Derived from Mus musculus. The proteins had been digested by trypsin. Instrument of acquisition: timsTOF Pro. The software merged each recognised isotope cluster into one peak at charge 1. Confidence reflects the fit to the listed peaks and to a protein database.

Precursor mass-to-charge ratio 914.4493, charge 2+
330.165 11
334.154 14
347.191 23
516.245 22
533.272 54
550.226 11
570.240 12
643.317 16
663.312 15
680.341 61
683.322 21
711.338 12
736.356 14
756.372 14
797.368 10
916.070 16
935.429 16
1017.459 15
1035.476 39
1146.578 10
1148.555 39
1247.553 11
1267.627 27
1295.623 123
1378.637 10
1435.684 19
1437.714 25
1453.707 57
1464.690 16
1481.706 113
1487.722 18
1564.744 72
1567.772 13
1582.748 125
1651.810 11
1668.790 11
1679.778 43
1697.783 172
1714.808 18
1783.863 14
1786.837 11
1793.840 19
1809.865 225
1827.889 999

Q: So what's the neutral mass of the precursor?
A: 1826.884 Da [(m/z − 1.00728) × 2].

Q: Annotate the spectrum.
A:
* 347.191 = y3 +TNL
* 533.272 = y4 +W
* 680.341 = y5 +F
* 570.240 = b6
* 683.322 = b7 +I
* 797.368 = b8 +N
* 1035.476 = b10 +HT
* 1148.555 = b11 +I
* 1295.623 = b12 +F
* 1481.706 = b13 +W
* 1582.748 = b14 +T
* 330.165 = y3-NH3
* 516.245 = y4-NH3
* 663.312 = y5-NH3
* 1017.459 = b10-H2O
* 1464.690 = b13-NH3
* 1564.744 = b14-H2O
* 1679.778 = b15-NH3
* 1267.627 = a12
* 1453.707 = a13
* 1827.889 = parent

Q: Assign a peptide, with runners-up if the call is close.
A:
1. FNGGGHINHTIFWTNL (0.99)

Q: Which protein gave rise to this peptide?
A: Superoxide dismutase [Mn], mitochondrial (Sod2, P09671), residues 90 to 105.

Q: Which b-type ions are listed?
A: b6, b7, b8, b10, b11, b12, b13 and b14.

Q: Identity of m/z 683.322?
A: That peak, m/z 683.322, is b7: the first 7 residues (FNGGGHI), charge 1+.